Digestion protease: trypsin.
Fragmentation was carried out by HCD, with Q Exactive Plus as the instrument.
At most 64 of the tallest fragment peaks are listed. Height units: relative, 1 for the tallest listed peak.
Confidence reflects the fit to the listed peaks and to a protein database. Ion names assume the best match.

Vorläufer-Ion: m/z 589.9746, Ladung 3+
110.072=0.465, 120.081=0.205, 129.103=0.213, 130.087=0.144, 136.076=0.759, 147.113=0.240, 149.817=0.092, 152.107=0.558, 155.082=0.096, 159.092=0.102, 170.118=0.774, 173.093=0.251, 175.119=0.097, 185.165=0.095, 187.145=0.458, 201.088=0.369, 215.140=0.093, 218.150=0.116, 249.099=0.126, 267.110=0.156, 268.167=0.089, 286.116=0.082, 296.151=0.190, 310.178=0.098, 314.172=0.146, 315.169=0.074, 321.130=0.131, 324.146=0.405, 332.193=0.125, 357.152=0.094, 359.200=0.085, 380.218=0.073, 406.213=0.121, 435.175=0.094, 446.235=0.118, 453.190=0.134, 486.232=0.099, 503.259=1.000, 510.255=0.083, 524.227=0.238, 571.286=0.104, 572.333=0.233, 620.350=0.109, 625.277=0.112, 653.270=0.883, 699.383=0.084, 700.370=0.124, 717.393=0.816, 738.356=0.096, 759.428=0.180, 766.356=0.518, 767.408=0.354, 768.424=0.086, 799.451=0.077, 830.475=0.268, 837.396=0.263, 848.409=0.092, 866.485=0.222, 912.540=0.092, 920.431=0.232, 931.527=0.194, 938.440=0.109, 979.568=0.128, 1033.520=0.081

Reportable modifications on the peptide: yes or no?
Yes. Present: hydroxyisobutyrylation on K10.

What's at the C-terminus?
K (lysine).

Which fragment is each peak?
147.113 y1; 218.150 y2; 332.193 y3; 446.235 y4; 503.259 y5; 717.393 y6; 359.200 y6 2+; 830.475 y7; 931.527 y8; 324.146 b2; 453.190 b3; 524.227 b4; 653.270 b5; 766.356 b6; 837.396 b7; 938.440 b8; 129.103 y1-H2O; 130.087 y1-NH3; 315.169 y3-NH3; 486.232 y5-NH3; 700.370 y6-NH3; 435.175 b3-H2O; 920.431 b8-H2O; 1033.520 b9-H2O; 296.151 a2; 625.277 a5; 738.356 a6; 155.082 internal AT-H2O; 173.093 internal AT; 187.145 internal TL-CO; 201.088 internal EA; 215.140 internal TL; 286.116 internal GNN; 314.172 internal AEL; 357.152 internal GNNA; 110.072 immonium H; 159.092 immonium W

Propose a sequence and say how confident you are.
1) HWEAELATLK(+86.04)GNNAK (probable)

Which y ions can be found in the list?
y1, y2, y3, y4, y5, y6, y7 and y8.

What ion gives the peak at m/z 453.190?
m/z 453.190 is labelled b3, which refers to the first 3 residues (HWE), charge 1+.